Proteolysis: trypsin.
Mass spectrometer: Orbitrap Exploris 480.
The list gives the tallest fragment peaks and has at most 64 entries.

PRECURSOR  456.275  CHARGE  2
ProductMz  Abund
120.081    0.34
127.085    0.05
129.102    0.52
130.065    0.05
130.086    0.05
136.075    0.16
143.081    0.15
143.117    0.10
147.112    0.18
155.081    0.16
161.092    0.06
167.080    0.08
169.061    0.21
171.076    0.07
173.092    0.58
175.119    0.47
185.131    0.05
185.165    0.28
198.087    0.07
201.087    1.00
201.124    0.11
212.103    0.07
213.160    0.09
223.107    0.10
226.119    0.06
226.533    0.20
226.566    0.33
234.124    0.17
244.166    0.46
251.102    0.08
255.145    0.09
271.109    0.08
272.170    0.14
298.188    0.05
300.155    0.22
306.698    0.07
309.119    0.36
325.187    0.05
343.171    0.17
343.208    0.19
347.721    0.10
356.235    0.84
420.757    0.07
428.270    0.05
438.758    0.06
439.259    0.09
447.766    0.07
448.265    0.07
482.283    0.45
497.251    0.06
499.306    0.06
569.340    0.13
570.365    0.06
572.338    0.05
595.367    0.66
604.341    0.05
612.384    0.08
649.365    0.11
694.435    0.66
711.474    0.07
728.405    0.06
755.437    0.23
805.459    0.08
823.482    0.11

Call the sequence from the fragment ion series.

The uncharged mass of the precursor at m/z 456.275 (2+) is 910.535 Da.

y ions read from the C-terminal end; the starting point is water plus a proton (19.018):
y1 175.119: +156.101 = R
y2 272.170: +97.051 = P
y3 343.208: +71.038 = A
y4 499.306: +156.098 = R
y5 612.384: +113.078 = L/I
Remaining mass between the last y ion and MH+: 299.16 = perhaps L/I + W (order unknown)

b ions: N-terminus first, starting mass one proton (1.007):
b2 201.087: +200.080 = perhaps A + E (order unknown)
b3 300.155: +99.068 = V
b5 569.340: +269.185 = perhaps L/I + R (order unknown)
Interval from the last b ion to the full peptide (MH+ less H2O): 324.19 = an unassigned stretch

What the steps support is [200.080]VLRAPR; they leave the rest open. L = Leu or Ile.

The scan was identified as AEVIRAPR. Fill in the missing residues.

The gap of 200.080 is AE, calculated 200.080.
Calculated mass 910.535 Da; observed 910.535 Da.

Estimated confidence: 99%
Interpreted peaks:
175.119  y1 +R
272.170  y2 +P
343.208  y3 +A
499.306  y4 +R
612.384  y5 +I
306.698  y5 2+
356.235  y6 2+ +V
420.757  y7 2+ +E
201.087  b2 +AE
300.155  b3 +V
569.340  b5 +IR
255.145  y2-NH3
482.283  y4-NH3
595.367  y5-NH3
298.188  y5-NH3 2+
694.435  y6-NH3
347.721  y6-NH3 2+
823.482  y7-NH3
173.092  a2
447.766  precursor-NH3 2+
185.165  int. VI-CO
213.160  int. VI
448.265  precursor-NH3 2+ iso1